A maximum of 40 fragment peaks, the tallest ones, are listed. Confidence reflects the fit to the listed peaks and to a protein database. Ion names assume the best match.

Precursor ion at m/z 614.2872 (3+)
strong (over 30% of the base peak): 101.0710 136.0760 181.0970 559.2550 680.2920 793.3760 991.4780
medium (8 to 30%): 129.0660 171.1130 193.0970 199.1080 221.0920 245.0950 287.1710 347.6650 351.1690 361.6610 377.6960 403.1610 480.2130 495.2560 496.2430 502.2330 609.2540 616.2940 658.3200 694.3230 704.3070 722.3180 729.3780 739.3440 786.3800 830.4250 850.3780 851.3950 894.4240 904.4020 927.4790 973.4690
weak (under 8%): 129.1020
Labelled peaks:
- 136.08: Imm-Y
- 559.26: b6+
- 680.29: y6+
- 991.48: y9+
- 101.07: Imm-Q
- 181.10: b2-CH4SO+
- 793.38: y7+
- 496.24: y9++
- 927.48: y9-CH4SO+
- 722.32: b7+
- 850.38: b8+
- 502.23: b5+
- 616.29: y6-CH4SO+
- 171.11: internal AV
- 609.25: y5+
- 199.11: internal PT
- 973.47: y9-H2O+
- 729.38: y7-CH4SO+
- 894.42: y8+
- 245.10: b2+
- 193.10: internal GY-CO
- 480.21: y4+
- 495.26: b6-CH4SO+
- 351.17: y3+
- 786.38: b8-CH4SO+
- 658.32: b7-CH4SO+
- 830.43: y8-CH4SO+
- 221.09: internal GY
- 403.16: b4+
- 694.32: a7+
- 287.17: y3-CH4SO+
- 704.31: b7-H2O+
- 129.10: y1-H2O+
Proposed peptides:
1) M[Oxidation]PSAVGYQPTLAEEM[Oxidation]GK 99%
Formula: C78H125N19O28S2
Explained intensity: 91%
Backbone bonds with an ion: 12 of 16
Source protein: ATP synthase subunit beta 1 (atpD1, Q2STE9)
Position in protein: 265-281
Taxon: Burkholderia thailandensis
Observed mass: 1839.840 Da
Order not fixed by the main ion series: M1-P2, S3-A4, M15-K17

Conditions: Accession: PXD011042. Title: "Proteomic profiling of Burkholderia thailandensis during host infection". The study's record names Homo sapiens and Burkholderia thailandensis. Sample details: extract: total lysate (input); fraction: gel band 9. Proteins were digested with trypsin. The mass spectrometer used for acquisition was Q Exactive.